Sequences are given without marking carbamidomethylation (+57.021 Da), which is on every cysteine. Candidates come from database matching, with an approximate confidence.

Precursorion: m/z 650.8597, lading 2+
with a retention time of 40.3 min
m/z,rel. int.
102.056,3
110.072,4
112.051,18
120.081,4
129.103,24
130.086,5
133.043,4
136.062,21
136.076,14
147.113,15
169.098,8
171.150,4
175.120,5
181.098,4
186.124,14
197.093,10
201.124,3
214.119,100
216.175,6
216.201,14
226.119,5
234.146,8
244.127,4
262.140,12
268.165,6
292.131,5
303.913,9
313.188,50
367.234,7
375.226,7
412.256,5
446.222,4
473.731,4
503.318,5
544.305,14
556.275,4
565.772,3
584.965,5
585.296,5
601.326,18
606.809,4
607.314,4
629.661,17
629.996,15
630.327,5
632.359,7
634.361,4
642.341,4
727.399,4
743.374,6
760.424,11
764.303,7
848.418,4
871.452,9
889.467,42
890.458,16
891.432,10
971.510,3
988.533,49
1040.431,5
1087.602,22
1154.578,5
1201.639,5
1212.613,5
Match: VNVVEQEKIDK 99%
Theoretical neutral mass: 1299.7034 Da
Error: +1.1 ppm
Cleavages seen: 10 of 10
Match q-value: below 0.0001
Order taken from the database: none
Annotated peaks: E immonium at 102.06, y1-H2O at 129.10, y1-NH3 at 130.09, y1 at 147.11, a2 at 186.12, b2-NH3 at 197.09, b2 at 214.12, y2-H2O at 244.13, y2 at 262.14, b3 at 313.19, y3 at 375.23, b4 at 412.26, y4 at 503.32, y9²⁺ at 544.31, y10²⁺ at 601.33, y5 at 632.36, p-NH3²⁺ at 642.34, y6 at 760.42, y7-H2O at 871.45, y7 at 889.47, y8-NH3 at 971.51, y8 at 988.53, y9 at 1087.60, y10 at 1201.64

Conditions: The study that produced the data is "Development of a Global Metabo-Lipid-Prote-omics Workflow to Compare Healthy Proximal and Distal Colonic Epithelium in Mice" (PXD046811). Organism(s): Mus musculus. Sample details: genotype: wild type; health: healthy. Digest: trypsin. Instrument: Q Exactive HF-X, HCD.